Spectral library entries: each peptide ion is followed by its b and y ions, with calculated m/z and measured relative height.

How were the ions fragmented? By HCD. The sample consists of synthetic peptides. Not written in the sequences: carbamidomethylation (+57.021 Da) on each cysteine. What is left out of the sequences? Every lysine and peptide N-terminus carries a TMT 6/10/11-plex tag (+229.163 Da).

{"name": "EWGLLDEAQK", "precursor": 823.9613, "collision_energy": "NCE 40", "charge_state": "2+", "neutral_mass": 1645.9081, "mzs": [359.213,376.276,504.334,545.292,575.371,602.314,704.414,715.398,819.441,828.482,932.525,943.509,1072.551,1102.631,1143.588,1271.647,1288.710], "intensities": [100,50,20,21,22,43,20,25,11,8,7,21,7,5,3,2,3], "ann": ["b_1","y_1","y_2","b_2","y_3","b_3","y_4","b_4","y_5","b_5","y_6","b_6","b_7","y_8","b_8","b_9","y_9"]}

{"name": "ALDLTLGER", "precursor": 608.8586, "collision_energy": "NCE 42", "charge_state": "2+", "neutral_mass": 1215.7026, "mzs": [175.119,301.207,304.162,361.183,414.291,474.267,529.318,575.315,642.402,688.399,743.450,803.426,856.534,913.556,916.510,1042.598], "intensities": [100,29,3,8,13,5,67,5,23,48,28,7,3,6,6,9], "ann": ["y_1","b_1","y_2","y_3","b_2","y_4","b_3","y_5","b_4","y_6","b_5","y_7","b_6","b_7","y_8","b_8"]}

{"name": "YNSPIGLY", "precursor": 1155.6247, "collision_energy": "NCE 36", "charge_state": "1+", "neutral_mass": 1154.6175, "mzs": [182.081,562.324,594.308,691.361,804.445,861.467,974.551], "intensities": [2,3,100,30,15,21,3], "ann": ["y_1","y_5","b_3","b_4","b_5","b_6","b_7"]}

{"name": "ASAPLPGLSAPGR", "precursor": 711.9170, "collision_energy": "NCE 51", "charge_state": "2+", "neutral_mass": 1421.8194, "mzs": [175.119,232.140,301.207,329.193,388.239,400.230,459.276,487.262,556.329,600.346,657.368,669.413,754.421,823.488,867.505,964.557,1035.595,1122.627], "intensities": [45,4,75,38,99,12,100,8,25,3,5,32,14,8,1,5,1,1], "ann": ["y_1","y_2","b_1","y_3","b_2","y_4","b_3","y_5","b_4","y_6","y_7","b_5","y_8","b_7","y_9","y_10","y_11","y_12"]}

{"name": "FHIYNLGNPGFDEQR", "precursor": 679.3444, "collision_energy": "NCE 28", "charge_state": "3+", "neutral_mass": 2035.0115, "mzs": [175.119,257.652,303.178,314.194,377.239,395.726,424.698,432.220,452.748,481.720,509.290,514.298,537.800,547.247,594.822,627.382,694.315,751.337,790.445,848.390,904.488,962.433,1017.572,1019.454,1074.593,1132.538,1188.636,1246.581], "intensities": [10,6,7,9,2,19,65,10,100,7,31,30,33,6,45,25,9,16,10,81,12,13,4,39,7,6,15,5], "ann": ["y_1","b_2(2+)","y_2","b_3(2+)","b_1","b_4(2+)","y_7(2+)","y_3","b_5(2+)","y_8(2+)","b_6(2+)","b_2","b_7(2+)","y_4","b_8(2+)","b_3","y_5","y_6","b_4","y_7","b_5","y_8","b_6","y_9","b_7","y_10","b_8","y_11"]}

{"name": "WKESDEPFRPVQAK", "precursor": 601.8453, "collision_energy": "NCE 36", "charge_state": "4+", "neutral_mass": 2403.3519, "mzs": [376.276,386.250,387.257,416.250,447.313,451.779,464.301,495.295,545.296,552.808,575.371,586.361,617.329,650.882,653.356,663.711,665.856,674.440,708.396,739.390,751.912,771.493,816.433,817.441,1104.609,1233.652], "intensities": [32,9,6,6,23,22,3,7,28,100,28,89,87,97,7,18,7,6,7,16,17,52,14,6,5,4], "ann": ["y_1","y_5(2+)","b_2(2+)","b_1","y_2","b_3(2+)","y_6(2+)","b_4(2+)","b_9(3+)","b_5(2+)","y_3","y_8(2+)","b_6(2+)","y_9(2+)","b_12(3+)","y_13(3+)","b_7(2+)","y_4","y_10(2+)","b_8(2+)","y_11(2+)","y_5","y_12(2+)","b_9(2+)","b_5","b_6"]}

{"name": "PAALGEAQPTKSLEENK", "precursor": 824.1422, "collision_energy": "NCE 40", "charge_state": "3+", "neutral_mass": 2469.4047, "mzs": [327.223,376.276,398.260,469.297,490.319,582.381,619.361,639.403,653.393,748.404,752.443,761.953,768.445,805.469,816.472,839.482,851.991,861.488,862.011,916.512,926.533,945.023,948.520,967.541,991.054,1001.565,1037.083,1048.075,1072.602,1165.641,1305.778,1406.826,1503.878,1702.974], "intensities": [4,45,74,100,35,46,32,34,7,29,46,10,71,12,8,48,11,20,5,3,10,10,46,55,6,10,4,4,4,5,9,6,22,2], "ann": ["b_1","y_1","b_2","b_3","y_2","b_4","y_3","b_5","y_7(2+)","y_4","y_9(2+)","b_11(2+)","b_6","b_12(2+)","y_10(2+)","b_7","y_11(2+)","y_5","b_13(2+)","y_12(2+)","b_14(2+)","y_13(2+)","y_6","b_8","b_15(2+)","y_14(2+)","y_15(2+)","b_16(2+)","y_16(2+)","b_10","y_7","y_8","y_9","y_11"]}

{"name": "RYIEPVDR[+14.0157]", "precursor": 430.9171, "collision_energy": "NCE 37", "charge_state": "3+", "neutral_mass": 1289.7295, "mzs": [189.135,193.639,250.645,275.171,304.162,331.713,386.271,396.234,403.230,444.761,494.295,500.283,549.335,551.808,629.325,662.419,742.409,791.461,905.473], "intensities": [92,32,17,13,18,8,6,36,21,27,7,100,6,15,14,2,5,6,6], "ann": ["y_1","b_1(2+)","y_4(2+)","b_2(2+)","y_2","b_3(2+)","b_1","b_4(2+)","y_3","b_5(2+)","b_6(2+)","y_4","b_2","b_7(2+)","y_5","b_3","y_6","b_4","y_7"]}

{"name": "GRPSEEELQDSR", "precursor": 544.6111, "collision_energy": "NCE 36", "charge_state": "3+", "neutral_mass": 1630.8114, "mzs": [175.119,222.150,262.151,377.178,378.714,443.235,443.293,505.237,507.756,564.298,618.321,628.328,685.841,729.357,747.363,876.406,1005.448,1014.505,1127.589,1189.533], "intensities": [7,4,100,3,4,6,1,5,18,9,6,12,86,4,5,4,1,3,2,2], "ann": ["y_1","b_2(2+)","y_2","y_3","b_5(2+)","b_6(2+)","b_2","y_4","b_7(2+)","b_8(2+)","y_5","b_9(2+)","b_10(2+)","b_11(2+)","y_6","y_7","y_8","b_7","b_8","y_10"]}

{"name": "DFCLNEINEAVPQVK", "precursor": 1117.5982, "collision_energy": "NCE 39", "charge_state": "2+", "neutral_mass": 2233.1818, "mzs": [345.197,376.276,475.344,492.266,603.403,652.296,700.456,765.380,799.524,870.561,879.423,999.604,1008.466,1113.646,1121.550,1226.731,1235.593,1364.635,1435.672,1534.741], "intensities": [22,30,19,10,4,24,100,14,9,5,18,2,34,2,13,1,8,14,14,5], "ann": ["b_1","y_1","y_2","b_2","y_3","b_3","y_4","b_4","y_5","y_6","b_5","y_7","b_6","y_8","b_7","y_9","b_8","b_9","b_10","b_11"]}

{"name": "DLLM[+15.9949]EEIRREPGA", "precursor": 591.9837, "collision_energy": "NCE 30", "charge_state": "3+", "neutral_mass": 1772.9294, "mzs": [147.076,244.129,343.191,345.197,373.172,399.733,458.281,464.254,528.775,529.273,602.293,623.339,715.377,718.401,765.911,847.443,976.486], "intensities": [3,37,2,20,2,100,19,43,6,11,2,4,6,5,3,6,7], "ann": ["y_2","y_3","y_6(2+)","b_1","y_4","y_7(2+)","b_2","y_8(2+)","y_9(2+)","y_5","y_10(2+)","b_8(2+)","y_12(2+)","b_4","b_10(2+)","b_5","b_6"]}